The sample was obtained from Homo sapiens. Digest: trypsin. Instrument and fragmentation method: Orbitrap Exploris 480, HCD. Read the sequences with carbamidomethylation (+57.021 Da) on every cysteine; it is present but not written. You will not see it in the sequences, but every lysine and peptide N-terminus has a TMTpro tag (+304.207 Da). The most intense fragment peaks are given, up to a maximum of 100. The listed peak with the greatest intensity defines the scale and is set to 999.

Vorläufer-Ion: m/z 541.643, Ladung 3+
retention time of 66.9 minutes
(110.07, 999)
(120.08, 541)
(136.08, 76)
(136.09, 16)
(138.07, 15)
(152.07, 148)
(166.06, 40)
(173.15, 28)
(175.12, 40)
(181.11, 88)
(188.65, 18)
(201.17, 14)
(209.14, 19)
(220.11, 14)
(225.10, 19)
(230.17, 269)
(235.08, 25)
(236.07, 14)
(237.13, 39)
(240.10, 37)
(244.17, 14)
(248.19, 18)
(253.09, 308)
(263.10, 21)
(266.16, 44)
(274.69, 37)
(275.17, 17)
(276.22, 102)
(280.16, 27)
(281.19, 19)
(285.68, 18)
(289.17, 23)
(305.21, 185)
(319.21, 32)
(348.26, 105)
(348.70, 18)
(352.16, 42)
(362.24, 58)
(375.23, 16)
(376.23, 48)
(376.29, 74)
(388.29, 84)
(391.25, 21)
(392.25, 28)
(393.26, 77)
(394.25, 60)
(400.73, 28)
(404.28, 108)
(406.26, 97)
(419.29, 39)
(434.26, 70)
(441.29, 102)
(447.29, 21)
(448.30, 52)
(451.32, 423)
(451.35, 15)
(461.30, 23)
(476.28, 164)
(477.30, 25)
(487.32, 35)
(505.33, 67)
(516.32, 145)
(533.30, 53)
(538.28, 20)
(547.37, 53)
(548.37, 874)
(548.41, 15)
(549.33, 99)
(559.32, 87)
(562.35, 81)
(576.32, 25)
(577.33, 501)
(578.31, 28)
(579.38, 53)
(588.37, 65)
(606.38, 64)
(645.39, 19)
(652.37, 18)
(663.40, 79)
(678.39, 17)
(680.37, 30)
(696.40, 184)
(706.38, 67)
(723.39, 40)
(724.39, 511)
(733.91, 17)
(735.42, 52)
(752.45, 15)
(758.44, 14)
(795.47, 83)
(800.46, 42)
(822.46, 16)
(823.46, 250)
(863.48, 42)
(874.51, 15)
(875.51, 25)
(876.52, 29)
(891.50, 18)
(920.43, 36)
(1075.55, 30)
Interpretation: GNTFVHDPK
Estimated confidence: high, 99%
Bond coverage: 8 of 8; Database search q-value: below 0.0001; Protein match: DNA repair protein RAD50 (RAD50, Q92878); Species: Homo sapiens; Neutral mass: 1621.907 Da; Residues the ladder does not order: none
Assignments: immonium H 110.07 | immonium F 120.08 | int VH-CO 209.14 | int HD-CO 225.10 | int VH 237.13 | int HD 253.09 | y(2)++ 274.69 | cleaved tag 305.21 | int VHD 352.16 | b(1) 362.24 | y(4)++ 400.73 | y(1) 451.32 | b(2) 476.28 | b(7)++ 538.28 | y(2) 548.37 | a(3) 549.33 | b(3)-H2O 559.32 | b(3) 577.33 | y(3)-H2O 645.39 | y(3) 663.40 | a(4) 696.40 | b(4)-H2O 706.38 | b(4) 724.39 | a(5) 795.47 | y(4) 800.46 | b(5) 823.46 | b(7) 1075.55